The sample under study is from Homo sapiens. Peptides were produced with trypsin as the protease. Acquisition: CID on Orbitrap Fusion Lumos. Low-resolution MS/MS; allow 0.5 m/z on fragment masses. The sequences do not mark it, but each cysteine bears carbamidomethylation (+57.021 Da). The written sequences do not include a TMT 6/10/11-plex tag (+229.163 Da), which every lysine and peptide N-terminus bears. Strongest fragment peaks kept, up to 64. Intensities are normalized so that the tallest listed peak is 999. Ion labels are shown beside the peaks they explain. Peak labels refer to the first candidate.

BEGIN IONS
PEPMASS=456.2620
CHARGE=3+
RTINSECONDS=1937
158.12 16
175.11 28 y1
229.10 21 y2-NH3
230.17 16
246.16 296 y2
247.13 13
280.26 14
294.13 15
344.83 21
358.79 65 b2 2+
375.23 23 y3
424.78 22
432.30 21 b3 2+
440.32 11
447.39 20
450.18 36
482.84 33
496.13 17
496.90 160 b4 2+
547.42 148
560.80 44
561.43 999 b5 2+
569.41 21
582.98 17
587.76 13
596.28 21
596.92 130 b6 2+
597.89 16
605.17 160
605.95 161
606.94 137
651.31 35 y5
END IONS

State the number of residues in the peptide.
The peptide has 7 residues.

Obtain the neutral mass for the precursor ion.
Result 1365.764 Da; calc: (m/z − 1.00728) × 3.

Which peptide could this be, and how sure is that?
* KEFEEAR - 0.99

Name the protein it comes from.
Endoplasmic reticulum mannosyl-oligosaccharide 1,2-alpha-mannosidase (MAN1B1, Q9UKM7), residues 305 to 311.

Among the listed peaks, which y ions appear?
y1, y2, y3 and y5.

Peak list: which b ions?
b2, b3, b4, b5 and b6.

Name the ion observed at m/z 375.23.
For m/z 375.23, the assignment is y3: the last 3 residues (EAR), charge 1+.